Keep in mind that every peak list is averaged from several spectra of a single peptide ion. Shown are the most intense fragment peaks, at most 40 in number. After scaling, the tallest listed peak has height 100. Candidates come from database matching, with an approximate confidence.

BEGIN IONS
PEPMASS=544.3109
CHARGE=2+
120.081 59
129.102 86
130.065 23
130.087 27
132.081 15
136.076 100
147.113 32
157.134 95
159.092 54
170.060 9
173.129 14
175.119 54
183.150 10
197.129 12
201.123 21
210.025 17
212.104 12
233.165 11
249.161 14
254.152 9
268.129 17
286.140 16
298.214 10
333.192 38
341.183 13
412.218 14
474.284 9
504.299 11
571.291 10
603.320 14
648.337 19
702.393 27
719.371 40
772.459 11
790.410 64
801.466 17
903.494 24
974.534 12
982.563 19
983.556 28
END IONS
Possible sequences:
1. LAIAASS(fo)LWK: 50%
2. LAIAAS(fo)SLWK: 50%
Protein: Periplasmic oligopeptide-binding protein OppA (oppA, P23843)
Matched peaks (top candidate):
- 129.102: y1-H2O
- 130.087: y1-NH3
- 147.113: y1
- 157.134: a2
- 159.092: imm(W)
- 298.214: b3
- 333.192: y2
- 648.337: y5
- 719.371: y6
- 790.410: y7
- 903.494: y8
- 974.534: y9

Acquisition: Species sampled: Escherichia coli. Note that fragmentation was by HCD.